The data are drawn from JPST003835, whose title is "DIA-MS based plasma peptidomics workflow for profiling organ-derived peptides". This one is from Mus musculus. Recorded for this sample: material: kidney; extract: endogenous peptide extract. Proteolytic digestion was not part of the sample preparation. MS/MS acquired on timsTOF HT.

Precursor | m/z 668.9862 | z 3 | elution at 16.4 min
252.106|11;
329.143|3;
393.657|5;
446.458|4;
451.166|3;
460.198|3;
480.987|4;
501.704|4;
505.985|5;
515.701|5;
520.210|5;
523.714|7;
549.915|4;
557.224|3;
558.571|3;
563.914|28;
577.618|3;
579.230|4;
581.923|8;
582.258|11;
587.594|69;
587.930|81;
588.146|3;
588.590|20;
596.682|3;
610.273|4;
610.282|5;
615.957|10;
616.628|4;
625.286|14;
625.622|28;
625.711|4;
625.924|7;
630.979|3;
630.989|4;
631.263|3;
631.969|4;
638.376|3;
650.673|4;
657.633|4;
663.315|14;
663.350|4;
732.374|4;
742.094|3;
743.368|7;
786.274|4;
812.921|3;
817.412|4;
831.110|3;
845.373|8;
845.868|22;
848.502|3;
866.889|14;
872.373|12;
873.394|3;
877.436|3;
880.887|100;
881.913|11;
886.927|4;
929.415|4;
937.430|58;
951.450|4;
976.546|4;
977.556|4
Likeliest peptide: NHMHHEDQQVRYNALL
P(correct): 99%
Mods: none
Elemental formula: C85H129N29O26S
Calculated mass: 2003.9384 Da
Error: -0.8 ppm
Explained intensity: 35%
Bonds covered: 10 of 15
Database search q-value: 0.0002
Protein: V-type proton ATPase subunit H (Atp6v1h, Q8BVE3)
Position in protein: 439-454
Organism: Mus musculus
Order not shown by the fragments: N1-H2, M3-H4, V10-N13
Fragment matches:
880.887 → b14²⁺
937.430 → b15²⁺
663.315 → precursor-NH3³⁺
872.373 → b14-NH3²⁺
252.106 → b2
845.373 → b13²⁺
743.368 → y12²⁺
520.210 → b4
393.657 → b6²⁺
977.556 → y8+i
579.230 → b9²⁺
976.546 → y8
451.166 → b7²⁺
877.436 → y14²⁺
329.143 → b5²⁺
848.502 → y7